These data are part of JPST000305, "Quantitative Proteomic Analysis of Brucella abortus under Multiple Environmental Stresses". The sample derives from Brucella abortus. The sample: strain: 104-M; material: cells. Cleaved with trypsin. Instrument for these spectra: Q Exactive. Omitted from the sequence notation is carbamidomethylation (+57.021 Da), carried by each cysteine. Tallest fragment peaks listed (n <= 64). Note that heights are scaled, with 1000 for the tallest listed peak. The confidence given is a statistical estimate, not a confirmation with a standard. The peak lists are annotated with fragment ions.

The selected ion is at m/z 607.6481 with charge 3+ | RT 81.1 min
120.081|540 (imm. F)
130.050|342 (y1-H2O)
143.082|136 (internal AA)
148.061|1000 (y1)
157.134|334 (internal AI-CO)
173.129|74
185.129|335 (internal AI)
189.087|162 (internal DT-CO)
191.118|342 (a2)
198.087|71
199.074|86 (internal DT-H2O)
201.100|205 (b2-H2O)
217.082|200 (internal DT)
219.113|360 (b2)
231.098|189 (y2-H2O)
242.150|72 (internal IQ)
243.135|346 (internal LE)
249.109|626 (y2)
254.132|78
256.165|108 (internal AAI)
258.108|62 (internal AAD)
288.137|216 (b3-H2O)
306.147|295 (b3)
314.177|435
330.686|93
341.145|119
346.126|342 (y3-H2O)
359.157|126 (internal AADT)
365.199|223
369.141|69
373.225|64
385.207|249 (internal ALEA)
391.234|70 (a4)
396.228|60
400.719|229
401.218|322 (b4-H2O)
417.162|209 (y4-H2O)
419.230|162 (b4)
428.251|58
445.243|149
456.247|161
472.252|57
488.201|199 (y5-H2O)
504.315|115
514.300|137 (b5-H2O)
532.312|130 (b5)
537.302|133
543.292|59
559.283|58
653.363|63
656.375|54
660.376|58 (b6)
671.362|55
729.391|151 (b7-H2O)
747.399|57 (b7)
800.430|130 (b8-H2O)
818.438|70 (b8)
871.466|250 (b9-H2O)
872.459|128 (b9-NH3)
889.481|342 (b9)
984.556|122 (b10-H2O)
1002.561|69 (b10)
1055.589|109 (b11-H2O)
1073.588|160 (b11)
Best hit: FASIIQSAAIALEAADTE, probability 0.99
Modified residues: none | Molecular formula: C80H129N19O29 | Calculated monoisotopic mass: 1819.9204 Da | Intensity explained: 79% | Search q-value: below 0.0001 | Protein: Alkyl hydroperoxide reductase AhpD (ahpD, Q578J2) | Residues: 158-175 | Species: Brucella abortus